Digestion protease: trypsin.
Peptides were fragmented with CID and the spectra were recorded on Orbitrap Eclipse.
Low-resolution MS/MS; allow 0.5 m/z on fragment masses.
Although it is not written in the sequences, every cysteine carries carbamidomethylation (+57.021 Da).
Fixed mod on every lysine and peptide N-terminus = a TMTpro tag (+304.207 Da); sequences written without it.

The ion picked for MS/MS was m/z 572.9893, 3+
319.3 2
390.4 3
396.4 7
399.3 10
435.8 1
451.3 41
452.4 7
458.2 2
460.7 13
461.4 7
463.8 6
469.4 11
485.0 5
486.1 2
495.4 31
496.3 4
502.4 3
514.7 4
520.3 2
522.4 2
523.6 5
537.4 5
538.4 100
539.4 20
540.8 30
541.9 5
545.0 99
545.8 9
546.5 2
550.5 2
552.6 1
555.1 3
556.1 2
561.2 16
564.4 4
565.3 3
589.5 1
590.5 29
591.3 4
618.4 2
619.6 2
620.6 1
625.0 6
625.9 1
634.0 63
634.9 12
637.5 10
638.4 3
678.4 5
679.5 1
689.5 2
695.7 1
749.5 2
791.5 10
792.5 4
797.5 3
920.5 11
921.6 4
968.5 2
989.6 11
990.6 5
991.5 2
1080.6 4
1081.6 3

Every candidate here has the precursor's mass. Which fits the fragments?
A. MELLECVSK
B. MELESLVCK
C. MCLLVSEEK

A; MELLECVSK. The counts of b and y ions that match are 14 for A, 5 for B and 4 for C.

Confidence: 99%
Annotation:
mz,ion
319.3,y3²⁺
396.4,b4²⁺
399.3,y4²⁺
451.3,y1
452.4,y1+i
460.7,b5²⁺
463.8,y5²⁺
538.4,y2
539.4,y2+i
540.8,b6²⁺
590.5,b7²⁺
634.0,b8²⁺
637.5,y3
638.4,y3+i
678.4,b3
679.5,b3+i
791.5,b4
792.5,b4+i
797.5,y4
920.5,b5
921.6,b5+i
1080.6,b6
1081.6,b6+i